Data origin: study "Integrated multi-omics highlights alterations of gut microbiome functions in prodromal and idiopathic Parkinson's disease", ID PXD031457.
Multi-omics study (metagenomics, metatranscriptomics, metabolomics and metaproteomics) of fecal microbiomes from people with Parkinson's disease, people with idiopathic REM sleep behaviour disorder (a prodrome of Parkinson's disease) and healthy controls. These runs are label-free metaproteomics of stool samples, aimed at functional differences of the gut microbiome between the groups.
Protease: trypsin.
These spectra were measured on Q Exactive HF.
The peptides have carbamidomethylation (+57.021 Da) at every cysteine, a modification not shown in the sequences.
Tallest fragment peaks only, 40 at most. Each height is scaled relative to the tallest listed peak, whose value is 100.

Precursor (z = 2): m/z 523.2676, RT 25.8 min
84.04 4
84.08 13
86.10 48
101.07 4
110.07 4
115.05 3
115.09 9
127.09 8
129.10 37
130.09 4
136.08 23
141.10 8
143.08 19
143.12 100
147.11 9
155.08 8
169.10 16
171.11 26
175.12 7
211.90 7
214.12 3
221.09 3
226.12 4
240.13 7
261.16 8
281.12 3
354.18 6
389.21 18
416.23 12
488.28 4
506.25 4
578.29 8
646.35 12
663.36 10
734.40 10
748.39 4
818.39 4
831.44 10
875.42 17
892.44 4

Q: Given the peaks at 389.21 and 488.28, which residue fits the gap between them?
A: Gap 99.07: valine (V), residue mass 99.07.

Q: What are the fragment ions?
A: 147.11 is y1, 261.16 is y2, 389.21 is y4, 488.28 is y5, 646.35 is y7, 818.39 is y9, 875.42 is y10, 171.11 is b2, 129.10 is y1-18, 130.09 is y1-17, 143.12 is a2, 115.05 is int(GG), 84.08 is immonium K-17, 86.10 is immonium L/I

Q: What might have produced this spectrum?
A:
1. GLGGDGTVGANK 0.99

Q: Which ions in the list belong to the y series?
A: y1, y2, y4, y5, y7, y9 and y10.

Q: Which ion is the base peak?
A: The ion at m/z 143.12 is a2, corresponding to the first 2 residues (GL), charge 1+, minus CO.